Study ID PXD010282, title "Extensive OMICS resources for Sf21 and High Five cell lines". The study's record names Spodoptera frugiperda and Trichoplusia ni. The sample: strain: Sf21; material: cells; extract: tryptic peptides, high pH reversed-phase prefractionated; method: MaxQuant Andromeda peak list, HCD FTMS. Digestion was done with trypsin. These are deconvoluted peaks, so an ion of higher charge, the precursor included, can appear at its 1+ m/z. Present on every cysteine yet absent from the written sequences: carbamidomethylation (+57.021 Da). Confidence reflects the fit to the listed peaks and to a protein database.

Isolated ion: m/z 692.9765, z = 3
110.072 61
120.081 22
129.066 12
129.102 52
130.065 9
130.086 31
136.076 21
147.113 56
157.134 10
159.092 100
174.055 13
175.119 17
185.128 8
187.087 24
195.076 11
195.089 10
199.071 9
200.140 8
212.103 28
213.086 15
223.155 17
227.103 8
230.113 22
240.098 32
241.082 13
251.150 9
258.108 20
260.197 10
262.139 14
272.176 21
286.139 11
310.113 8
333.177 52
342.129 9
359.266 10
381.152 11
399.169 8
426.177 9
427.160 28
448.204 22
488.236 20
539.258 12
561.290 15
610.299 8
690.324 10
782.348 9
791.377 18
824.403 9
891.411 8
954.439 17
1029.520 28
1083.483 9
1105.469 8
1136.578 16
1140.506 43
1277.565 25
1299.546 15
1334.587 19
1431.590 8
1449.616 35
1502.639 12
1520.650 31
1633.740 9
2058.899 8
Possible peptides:
* QEWLAN(deam)GHGEYTEIDGEK, probability 98%
Chemical formula: C90H129N23O34; Mass error: +0.2 ppm; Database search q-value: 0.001; Observed mass: 2075.908 Da; Order not shown by the fragments: Q1-E2, G16-E17
Labelled peaks:
m/z 159.092: imm. W
m/z 110.072: imm. H
m/z 147.113: y1
m/z 129.102: y1-H2O
m/z 333.177: y3
m/z 1140.506: y10
m/z 1449.616: y13
m/z 240.098: b2-H2O
m/z 130.086: y1-NH3
m/z 1520.650: y14
m/z 427.160: b3-NH3
m/z 1277.565: y11
m/z 230.113: a2
m/z 448.204: y4
m/z 136.076: imm. Y
m/z 258.108: b2
m/z 1334.587: y12
m/z 791.377: y7
m/z 954.439: y8
m/z 561.290: y5
m/z 241.082: b2-NH3
m/z 1502.639: y14-H2O
m/z 539.258: b4-H2O
m/z 286.139: internal-IDG
m/z 381.152: internal-AN(deam)GH
m/z 157.134: internal-LA-CO
m/z 195.089: internal-GH
m/z 690.324: y6
m/z 1633.740: y15
m/z 1083.483: y9
m/z 426.177: b3-H2O
m/z 782.348: b7-H2O
m/z 1431.590: y13-H2O
m/z 610.299: b5-H2O
m/z 310.113: internal-N(deam)GH
m/z 1105.469: b10-H2O
m/z 185.128: internal-LA